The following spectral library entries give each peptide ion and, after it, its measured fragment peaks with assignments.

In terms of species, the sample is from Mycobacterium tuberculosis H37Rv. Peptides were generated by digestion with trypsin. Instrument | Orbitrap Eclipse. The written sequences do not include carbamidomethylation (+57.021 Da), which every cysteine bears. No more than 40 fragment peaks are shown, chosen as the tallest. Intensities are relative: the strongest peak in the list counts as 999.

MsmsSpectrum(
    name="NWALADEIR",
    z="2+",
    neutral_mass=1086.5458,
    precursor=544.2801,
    peaks=[(119.049,920),(120.081,107),(129.102,61),(130.065,81),(136.076,36),(142.061,53),(157.133,48,"AL-CO internal"),(159.091,133,"W immonium"),(169.076,32),(175.119,123,"y1"),(181.651,32),(185.129,33,"AL internal"),(233.166,59),(239.081,37),(243.109,35),(256.108,67),(273.135,473,"a2"),(283.117,30,"b2-H2O"),(284.104,81,"b2-NH3"),(288.204,139,"y2"),(301.130,242,"b2"),(326.025,30),(355.143,47,"b3-NH3"),(372.168,182,"b3"),(408.962,61),(417.246,143,"y3"),(425.970,50),(426.968,62),(475.263,39),(486.257,79),(500.014,357),(518.023,225),(526.013,77),(532.273,99,"y4"),(603.311,320,"y5"),(623.783,32),(716.395,547,"y6"),(787.432,999,"y7"),(971.502,49),(983.492,130)]
)
Certainty: 99%

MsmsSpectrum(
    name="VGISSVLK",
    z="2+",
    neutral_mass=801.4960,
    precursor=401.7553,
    peaks=[(120.081,170),(129.102,433,"a2"),(130.086,174,"y1-NH3"),(135.080,135),(136.075,210),(143.118,164),(147.113,259,"y1"),(157.097,126,"b2"),(157.133,127),(158.092,164),(175.119,999),(181.665,109),(187.107,134),(199.180,197),(200.139,231),(201.123,276),(217.987,130),(224.013,120),(229.119,156),(256.129,313,"SSV-H2O internal"),(260.197,620,"y2"),(271.176,107),(272.173,114),(274.141,162,"SSV internal"),(309.155,136),(327.166,168),(356.069,176),(385.220,269),(412.303,117),(416.251,121,"a5"),(419.996,97),(426.236,210,"b5-H2O"),(440.299,557),(444.247,125,"b5"),(446.291,145,"y4"),(525.388,193),(533.331,663,"y5"),(646.416,219,"y6"),(699.415,108),(703.436,944,"y7")]
)
Certainty: 99%

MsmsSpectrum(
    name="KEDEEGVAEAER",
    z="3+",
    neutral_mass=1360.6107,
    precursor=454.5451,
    peaks=[(129.102,139),(130.065,47),(154.098,60),(155.082,110),(158.092,63,"y1-NH3"),(159.092,127),(173.092,142,"AE-CO internal"),(173.128,52),(175.119,317,"y1"),(183.077,51,"AE-H2O internal"),(201.087,141,"AE internal"),(269.125,59),(287.135,48,"y2-NH3"),(304.162,74,"y2"),(311.172,62),(358.173,75,"y3-NH3"),(373.173,67,"b3"),(375.199,551,"y3"),(425.215,94),(445.727,228),(484.203,55,"b4-H2O"),(486.231,115,"y4-H2O"),(502.215,110,"b4"),(504.242,533,"y4"),(536.247,55),(539.257,51),(541.226,60),(553.273,175),(575.278,999,"y5"),(619.286,103),(620.289,132),(631.258,55,"b5"),(670.267,129,"b6-H2O"),(688.277,420,"b6"),(709.362,210),(720.334,70),(721.336,134),(759.348,82,"a7"),(769.337,47,"b7-H2O"),(787.346,137,"b7")]
)
Certainty: 99%

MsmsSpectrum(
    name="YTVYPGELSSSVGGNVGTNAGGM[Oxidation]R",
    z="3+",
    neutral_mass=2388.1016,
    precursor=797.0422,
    peaks=[(133.065,452),(136.076,153,"Y immonium"),(175.119,121,"y1"),(181.659,113),(237.124,80,"a2"),(247.108,266,"b2-H2O"),(265.120,137,"b2"),(284.126,100,"PGE internal"),(346.178,650,"b3-H2O"),(364.189,146,"b3"),(436.201,123,"y4"),(484.241,94,"PGELS internal"),(499.257,110,"a4"),(507.237,100,"y5"),(527.256,99,"b4"),(621.284,119,"y6"),(658.325,107),(715.354,553,"y8-CH4SO"),(722.332,106,"y7"),(761.339,80,"y8-H2O"),(765.421,112),(765.914,118),(779.354,999,"y8"),(810.377,87,"b7"),(812.433,113),(814.414,103),(878.422,156,"y9"),(923.445,165),(932.444,139),(953.499,139),(985.471,150),(1010.516,81),(1025.489,86),(1042.511,194,"y12-CH4SO"),(1059.520,151),(1075.570,81),(1084.535,163),(1089.492,81,"y12-NH3"),(1106.510,307,"y12"),(1166.558,109,"b11-H2O")]
)
Certainty: 99%